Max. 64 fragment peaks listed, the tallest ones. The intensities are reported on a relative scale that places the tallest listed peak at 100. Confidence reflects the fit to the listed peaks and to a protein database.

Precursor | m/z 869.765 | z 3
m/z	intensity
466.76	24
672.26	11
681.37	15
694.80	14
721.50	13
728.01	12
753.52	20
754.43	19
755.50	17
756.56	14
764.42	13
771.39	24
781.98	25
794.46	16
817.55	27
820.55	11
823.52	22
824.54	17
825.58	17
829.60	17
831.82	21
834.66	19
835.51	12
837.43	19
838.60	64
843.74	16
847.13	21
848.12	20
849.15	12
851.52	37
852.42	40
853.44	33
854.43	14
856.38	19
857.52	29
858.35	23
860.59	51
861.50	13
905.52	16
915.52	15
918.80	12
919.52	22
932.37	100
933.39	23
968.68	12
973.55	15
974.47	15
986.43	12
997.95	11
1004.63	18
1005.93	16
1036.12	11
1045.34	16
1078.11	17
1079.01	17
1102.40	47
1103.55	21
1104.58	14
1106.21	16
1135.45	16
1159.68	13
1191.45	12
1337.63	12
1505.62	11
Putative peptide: VQDTEVVFNSSSLVGLPNEAVC[Carbamidomethyl]SR
Match probability: 90%
Theoretical neutral mass: 2606.2646 Da
Share of listed intensity explained: 31%
Backbone bonds with an ion: 5 of 23
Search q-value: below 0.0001
Measured neutral mass: 2606.273 Da
Stretches of unproven order: V1-V6, F8-V14, P17-R24
Fragment matches: 466.76 is y8++ | 672.26 is b6 | 753.52 is b14++ | 771.39 is b7 | 781.98 is b15++ | 829.60 is b16-H2O++ | 838.60 is b16++ | 932.37 is y8 | 933.39 is y8 M+1 | 968.68 is y18++ | 1045.34 is y9 | 1102.40 is y10 | 1103.55 is y10 M+1 | 1505.62 is b14

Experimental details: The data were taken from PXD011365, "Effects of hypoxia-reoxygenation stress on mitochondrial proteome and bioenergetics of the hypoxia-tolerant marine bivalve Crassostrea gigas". The analysed material came from Magallana gigas. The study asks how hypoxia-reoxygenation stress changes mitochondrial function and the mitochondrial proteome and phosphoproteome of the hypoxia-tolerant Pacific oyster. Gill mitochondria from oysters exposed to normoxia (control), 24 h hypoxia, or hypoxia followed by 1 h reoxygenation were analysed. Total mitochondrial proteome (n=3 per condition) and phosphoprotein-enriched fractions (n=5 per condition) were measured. Sample details: material: gill mitochondria; extract: phosphoprotein-enriched mitochondrial proteins. The peptides result from digestion with trypsin. Fragment m/z values are accurate only to about 0.5.